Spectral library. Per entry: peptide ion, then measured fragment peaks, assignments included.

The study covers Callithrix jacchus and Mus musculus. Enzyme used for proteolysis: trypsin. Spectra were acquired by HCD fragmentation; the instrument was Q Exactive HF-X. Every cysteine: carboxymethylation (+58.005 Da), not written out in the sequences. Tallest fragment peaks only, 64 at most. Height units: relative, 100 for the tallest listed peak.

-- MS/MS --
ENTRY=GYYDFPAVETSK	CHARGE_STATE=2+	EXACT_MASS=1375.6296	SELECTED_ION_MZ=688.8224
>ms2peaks
101.071(6)
102.055(4) [imm E]
110.071(29)
120.081(14) [imm F]
129.102(19) [y1-H2O]
130.086(15) [y1-NH3]
136.076(100) [imm Y]
143.118(4)
145.061(4)
147.113(23) [y1]
169.097(6) [PA internal]
170.092(12)
173.056(5)
175.119(4)
183.113(4)
183.149(5)
193.096(45) [a2]
201.123(6)
212.712(5)
212.735(5)
218.095(8)
221.091(15) [b2]
234.145(7) [y2]
240.134(5)
245.076(8)
246.091(9)
246.182(4)
249.159(36)
258.145(10)
268.165(5) [PAV internal]
269.106(6)
277.154(14)
279.097(13) [YD internal]
286.140(5)
295.144(5)
304.193(6)
320.125(5)
323.138(4)
335.191(7) [y3]
341.144(4)
345.176(8)
348.203(5)
373.172(5)
397.207(5) [PAVE internal]
407.196(4)
464.235(11) [y4]
536.235(7)
548.308(6)
563.301(5) [y5]
635.345(8)
662.387(4)
731.391(41) [y7]
741.821(5)
750.376(6)
772.370(7)
793.420(4)
878.461(13) [y8]
913.435(8)
944.413(5)
970.521(15)
993.485(11) [y9]
1133.518(13)
1156.539(4) [y10]
1214.531(5)
Conf.: near certain

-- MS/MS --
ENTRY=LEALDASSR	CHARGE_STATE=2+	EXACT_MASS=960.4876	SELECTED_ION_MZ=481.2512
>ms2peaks
70.065(4)
72.081(4)
84.045(3) [imm E-H2O]
85.159(3)
86.097(100) [imm L/I]
87.056(3)
102.055(8) [imm E]
102.532(2)
114.244(2)
129.101(4)
144.629(2)
157.133(6) [AL-CO internal]
173.129(3)
174.024(3)
175.119(5) [y1]
185.129(4) [AL internal]
196.514(3)
201.087(4) [EA internal]
201.124(3)
214.718(12)
215.139(53) [a2]
243.134(44) [b2]
281.129(3)
300.154(2) [ALD internal]
304.211(8)
314.170(16) [b3]
349.180(4) [y3]
351.083(2)
420.217(21) [y4]
518.226(3) [y5-NH3]
535.248(23) [y5]
536.241(3)
648.322(12) [y6]
719.367(32) [y7]
754.620(3)
848.399(4) [y8]
Conf.: near certain

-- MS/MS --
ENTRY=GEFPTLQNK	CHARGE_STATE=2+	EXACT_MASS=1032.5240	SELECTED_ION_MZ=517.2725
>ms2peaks
72.081(8)
74.061(6) [imm T]
84.045(18) [imm E-H2O]
84.081(9) [imm K-NH3]
86.097(37) [imm L/I]
87.056(3) [imm N]
88.040(2)
101.071(10) [imm Q]
102.055(3) [imm E]
110.071(7)
120.081(45) [imm F]
129.066(10)
129.102(12) [y1-H2O]
130.086(9) [y1-NH3]
136.076(6)
141.066(3)
141.102(2)
143.118(2)
147.113(18) [y1]
159.076(6) [a2]
159.092(4)
171.113(2)
173.092(2)
175.119(6)
176.106(3)
177.102(3)
187.071(10) [b2]
195.077(3)
212.103(5)
213.916(2)
215.139(3)
216.098(2)
221.128(100)
222.087(2)
230.113(2)
233.165(5)
240.098(12)
249.123(33)
260.196(3)
261.155(3) [y2]
273.118(2)
299.171(2)
317.218(10)
337.112(4)
350.703(6) [y6²⁺]
354.139(7)
415.192(2)
418.266(5)
428.250(4)
445.278(4)
500.282(2)
502.300(2) [y4]
515.283(2)
528.275(3)
532.308(7)
556.310(3)
563.296(3)
573.335(5)
603.348(3) [y5]
674.382(27)
679.381(3)
700.398(9) [y6]
787.467(30)
793.419(3)
Conf.: very likely

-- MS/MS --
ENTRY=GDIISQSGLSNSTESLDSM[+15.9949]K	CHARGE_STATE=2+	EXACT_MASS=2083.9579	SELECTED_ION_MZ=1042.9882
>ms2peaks
147.112(6) [y1]
168.065(7)
199.180(6) [II-CO internal]
201.123(7) [IS internal]
204.086(18)
216.098(14) [SQ internal]
227.174(5) [II internal]
240.134(6)
258.145(16) [a3]
286.139(100) [b3]
294.148(6) [y2]
303.130(6) [SQS internal]
304.185(8)
317.182(6) [y3-CH4SO]
345.174(6) [SGLS internal]
355.158(6)
370.133(6)
371.228(10) [a4]
373.172(13)
381.178(23) [y3]
399.224(16) [b4]
432.206(8) [y4-CH4SO]
435.225(5)
455.221(7)
473.233(5)
483.218(7)
486.256(12) [b5]
496.204(26) [y4]
545.291(5) [y5-CH4SO]
546.251(5)
609.286(11) [y5]
614.310(5) [b6]
632.321(11) [y6-CH4SO]
696.320(24) [y6]
701.339(6) [b7]
731.334(5)
749.342(5)
761.361(5) [y7-CH4SO]
825.362(10) [y7]
844.411(5)
853.421(6)
862.412(7) [y8-CH4SO]
926.406(11) [y8]
949.433(6)
1013.444(14) [y9]
1014.434(6)
1063.479(7) [y10-CH4SO]
1127.479(15) [y10]
1150.522(22) [y11-CH4SO]
1214.522(36) [y11]
1263.590(6)
1320.620(13) [y13-CH4SO]
1327.600(10) [y12]
1384.620(26) [y13]
1407.657(18) [y14-CH4SO]
1408.638(10)
1454.615(5) [y14-NH3]
1471.652(27) [y14]
1473.634(5)
1582.646(6)
1599.708(5) [y15]
1622.746(13) [y16-CH4SO]
1623.722(8)
1686.732(21) [y16]
Conf.: near certain